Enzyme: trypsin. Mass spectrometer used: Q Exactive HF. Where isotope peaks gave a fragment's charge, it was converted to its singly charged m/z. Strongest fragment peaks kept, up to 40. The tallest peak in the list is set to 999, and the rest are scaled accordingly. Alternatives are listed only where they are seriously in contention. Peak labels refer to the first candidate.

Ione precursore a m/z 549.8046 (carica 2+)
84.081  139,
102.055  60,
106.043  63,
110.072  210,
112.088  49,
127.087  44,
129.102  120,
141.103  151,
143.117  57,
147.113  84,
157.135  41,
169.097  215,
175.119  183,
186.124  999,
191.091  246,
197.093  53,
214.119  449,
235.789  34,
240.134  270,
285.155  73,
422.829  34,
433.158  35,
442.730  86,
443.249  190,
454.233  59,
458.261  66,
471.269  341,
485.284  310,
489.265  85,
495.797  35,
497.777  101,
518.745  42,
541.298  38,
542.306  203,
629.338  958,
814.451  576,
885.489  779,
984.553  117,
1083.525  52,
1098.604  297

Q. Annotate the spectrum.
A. y1 175.119, y5 471.269, y6 542.306, y7 629.338, y8 814.451, y9 885.489, y9²⁺ 443.249, y10 984.553, b2 214.119, b3 285.155, b2-NH3 197.093, a2 186.124, p-NH3²⁺ 541.298, p 1098.604, internal AP-CO 141.103, internal AP 169.097, internal APA 240.134, imm. R-NH3 112.088

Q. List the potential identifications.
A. NVAK(+57.02)SAPAGAR
Confidence: probable

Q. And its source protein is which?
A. Multifunctional cyclase-dehydratase-3-O-methyl transferase TcmN (tcmN1, A0ABY3YTA2), residues 267 to 277.

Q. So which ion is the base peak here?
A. The identity of the m/z 186.124 peak is a2: the first 2 residues (NV), charge 1+, minus CO.

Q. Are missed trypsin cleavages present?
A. The peptide contains none.

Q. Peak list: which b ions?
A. b2 and b3.